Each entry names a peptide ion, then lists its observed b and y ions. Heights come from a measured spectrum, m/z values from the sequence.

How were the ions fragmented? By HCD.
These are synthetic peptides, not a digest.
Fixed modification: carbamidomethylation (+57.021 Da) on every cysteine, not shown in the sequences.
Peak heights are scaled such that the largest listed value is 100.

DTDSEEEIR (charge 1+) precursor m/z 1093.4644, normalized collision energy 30
175.12 39 y1
217.08 5 b2
288.20 47 y2
332.11 6 b3
417.25 23 y3
419.14 6 b4
546.29 25 y4
548.18 5 b5
677.23 12 b6
762.36 100 y6
806.27 10 b7
877.39 5 y7
978.44 75 y8

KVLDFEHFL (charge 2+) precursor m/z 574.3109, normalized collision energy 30
132.10 32 y1
228.17 23 b2
279.17 40 y2
341.25 9 b3
416.23 43 y3
435.23 100 b7^2+
456.28 13 b4
508.76 32 b8^2+
545.27 9 y4
603.35 6 b5
692.34 28 y5
732.39 28 b6
807.37 30 y6
869.45 51 b7
920.45 89 y7
1019.52 34 y8

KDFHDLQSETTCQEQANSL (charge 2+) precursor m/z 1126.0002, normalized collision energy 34
110.07 14 imm H
132.10 3 y1
219.13 41 y2
244.13 20 b2
333.18 17 y3
391.20 19 b3
404.21 5 y4
528.26 79 b4
532.27 20 y5
550.75 6 b9^2+
601.28 15 b10^2+
643.28 90 b5
651.80 12 b11^2+
661.32 6 y6
731.82 17 b12^2+
756.37 80 b6
789.37 3 y7
795.85 35 b13^2+
860.37 67 b14^2+
884.43 100 b7
924.40 37 b15^2+
949.40 6 y8
959.92 25 b16^2+
971.46 29 b8
1016.94 11 b17^2+
1060.45 8 b18^2+
1100.50 49 b9
1201.55 30 b10
1302.60 18 b11
1462.63 10 b12

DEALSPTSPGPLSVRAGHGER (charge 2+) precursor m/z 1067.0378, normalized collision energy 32
175.12 56 y1
245.08 26 b2
304.16 3 y2
316.11 53 b3
361.18 9 y3
429.20 15 b4
498.24 9 y4
516.23 14 b5
555.26 7 y5
589.82 4 y11^2+
618.33 1 y12^2+
626.30 13 y6
666.86 24 y13^2+
710.38 13 y14^2+
714.33 1 b7
782.40 2 y7
809.43 29 y16^2+
852.94 15 y17^2+
881.47 1 y8
909.48 7 y18^2+
915.46 1 b19^2+
945.00 39 y19^2+
968.50 2 y9
979.98 2 b20^2+
1009.52 100 y20^2+
1332.71 2 y13